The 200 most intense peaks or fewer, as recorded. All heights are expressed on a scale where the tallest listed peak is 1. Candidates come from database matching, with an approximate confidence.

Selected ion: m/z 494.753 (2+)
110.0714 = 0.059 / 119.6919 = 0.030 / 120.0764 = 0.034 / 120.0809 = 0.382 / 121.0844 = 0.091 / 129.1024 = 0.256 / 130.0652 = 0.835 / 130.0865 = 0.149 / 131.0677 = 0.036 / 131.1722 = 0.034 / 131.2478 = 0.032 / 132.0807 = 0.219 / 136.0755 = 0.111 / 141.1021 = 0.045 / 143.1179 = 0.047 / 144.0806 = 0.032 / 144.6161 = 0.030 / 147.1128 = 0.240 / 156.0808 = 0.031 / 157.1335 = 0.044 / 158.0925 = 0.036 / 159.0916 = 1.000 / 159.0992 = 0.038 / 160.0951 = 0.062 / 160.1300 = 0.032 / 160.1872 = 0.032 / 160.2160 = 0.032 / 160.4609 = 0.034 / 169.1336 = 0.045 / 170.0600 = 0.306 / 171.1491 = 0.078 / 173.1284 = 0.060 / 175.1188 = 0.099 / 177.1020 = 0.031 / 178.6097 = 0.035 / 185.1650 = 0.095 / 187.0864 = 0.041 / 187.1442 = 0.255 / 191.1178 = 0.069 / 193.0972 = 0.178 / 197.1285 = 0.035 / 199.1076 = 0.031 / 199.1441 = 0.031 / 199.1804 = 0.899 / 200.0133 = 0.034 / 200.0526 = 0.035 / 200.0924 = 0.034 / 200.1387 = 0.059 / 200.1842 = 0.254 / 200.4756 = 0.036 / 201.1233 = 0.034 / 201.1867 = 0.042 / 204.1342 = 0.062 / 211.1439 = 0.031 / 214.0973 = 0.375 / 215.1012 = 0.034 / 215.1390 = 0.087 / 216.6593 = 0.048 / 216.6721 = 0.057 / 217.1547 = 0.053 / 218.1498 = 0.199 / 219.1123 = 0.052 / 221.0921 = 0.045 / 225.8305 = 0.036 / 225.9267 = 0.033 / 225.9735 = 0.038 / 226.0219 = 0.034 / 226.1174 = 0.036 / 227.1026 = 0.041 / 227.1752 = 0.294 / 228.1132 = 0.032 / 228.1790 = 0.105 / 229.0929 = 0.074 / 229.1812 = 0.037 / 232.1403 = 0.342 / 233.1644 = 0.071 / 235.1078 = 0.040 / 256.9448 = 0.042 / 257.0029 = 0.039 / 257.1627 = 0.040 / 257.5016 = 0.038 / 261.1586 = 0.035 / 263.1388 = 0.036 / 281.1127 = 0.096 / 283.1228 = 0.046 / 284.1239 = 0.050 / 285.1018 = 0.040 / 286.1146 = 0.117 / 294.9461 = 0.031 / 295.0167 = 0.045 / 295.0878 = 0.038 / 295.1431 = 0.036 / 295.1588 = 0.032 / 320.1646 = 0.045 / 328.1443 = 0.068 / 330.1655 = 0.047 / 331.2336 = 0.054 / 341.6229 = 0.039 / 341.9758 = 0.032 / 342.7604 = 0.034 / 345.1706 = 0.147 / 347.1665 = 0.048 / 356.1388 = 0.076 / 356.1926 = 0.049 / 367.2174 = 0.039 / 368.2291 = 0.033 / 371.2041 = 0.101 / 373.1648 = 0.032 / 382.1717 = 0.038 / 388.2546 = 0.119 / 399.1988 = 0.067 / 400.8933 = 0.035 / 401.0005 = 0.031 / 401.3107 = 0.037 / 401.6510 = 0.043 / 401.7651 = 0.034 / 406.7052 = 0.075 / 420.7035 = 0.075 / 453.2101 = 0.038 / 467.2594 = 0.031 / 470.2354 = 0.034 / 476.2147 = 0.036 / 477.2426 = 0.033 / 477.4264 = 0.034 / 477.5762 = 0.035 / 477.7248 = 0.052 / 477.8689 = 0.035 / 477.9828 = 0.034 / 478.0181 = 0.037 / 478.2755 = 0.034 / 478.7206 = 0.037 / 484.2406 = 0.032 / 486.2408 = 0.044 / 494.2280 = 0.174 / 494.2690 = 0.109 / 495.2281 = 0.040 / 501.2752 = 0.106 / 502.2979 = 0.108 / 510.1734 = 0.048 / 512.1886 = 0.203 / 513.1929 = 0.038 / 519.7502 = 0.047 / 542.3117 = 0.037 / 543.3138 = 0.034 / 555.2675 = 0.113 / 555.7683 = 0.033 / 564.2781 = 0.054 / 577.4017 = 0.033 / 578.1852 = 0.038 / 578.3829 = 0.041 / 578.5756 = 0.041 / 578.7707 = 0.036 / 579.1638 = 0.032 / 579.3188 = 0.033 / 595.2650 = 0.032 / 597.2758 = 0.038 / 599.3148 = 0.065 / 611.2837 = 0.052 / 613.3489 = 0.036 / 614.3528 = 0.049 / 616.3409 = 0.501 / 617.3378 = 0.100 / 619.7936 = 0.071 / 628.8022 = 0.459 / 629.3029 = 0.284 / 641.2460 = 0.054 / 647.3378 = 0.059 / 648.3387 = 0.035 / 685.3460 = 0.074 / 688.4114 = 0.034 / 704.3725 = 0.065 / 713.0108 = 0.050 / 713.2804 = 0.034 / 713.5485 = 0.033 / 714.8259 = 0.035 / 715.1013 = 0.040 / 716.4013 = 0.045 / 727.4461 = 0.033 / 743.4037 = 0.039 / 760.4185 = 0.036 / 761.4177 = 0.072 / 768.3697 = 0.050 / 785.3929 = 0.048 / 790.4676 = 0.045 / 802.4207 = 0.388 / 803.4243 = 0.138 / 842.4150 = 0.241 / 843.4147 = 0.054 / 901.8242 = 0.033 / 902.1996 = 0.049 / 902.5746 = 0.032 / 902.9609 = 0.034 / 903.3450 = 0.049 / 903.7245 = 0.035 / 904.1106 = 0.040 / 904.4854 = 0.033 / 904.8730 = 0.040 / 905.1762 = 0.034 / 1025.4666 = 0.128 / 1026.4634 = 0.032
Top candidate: WWNNGLAK
How sure: 99%
Monoisotopic mass: 987.4926 Da
Matched intensity: 23%
Cleavages seen: 7 of 7
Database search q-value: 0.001
Taxon: Phaffia rhodozyma
Observed mass: 987.491 Da
Stretches of unproven order: none
Assigned peaks: 147.1128 = y1 +K, 218.1498 = y2 +A, 331.2336 = y3 +L, 388.2546 = y4 +G, 502.2979 = y5 +N, 616.3409 = y6 +N, 802.4207 = y7 +W, 373.1648 = b2 +WW, 129.1024 = y1-H2O, 130.0865 = y1-NH3, 200.1387 = y2-H2O, 201.1233 = y2-NH3, 599.3148 = y6-NH3, 785.3929 = y7-NH3, 641.2460 = b5-NH3, 345.1706 = a2, 486.2408 = prec-NH3²⁺, 286.1146 = int NNG, 356.1926 = int NGLA, 399.1988 = int NNGL, 159.0916 = immonium W, 160.0951 = immonium W 13C, 803.4243 = y7 13C

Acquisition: Taxon: Phaffia rhodozyma. Protein digestion was performed with trypsin. Acquired on Q Exactive HF-X with HCD.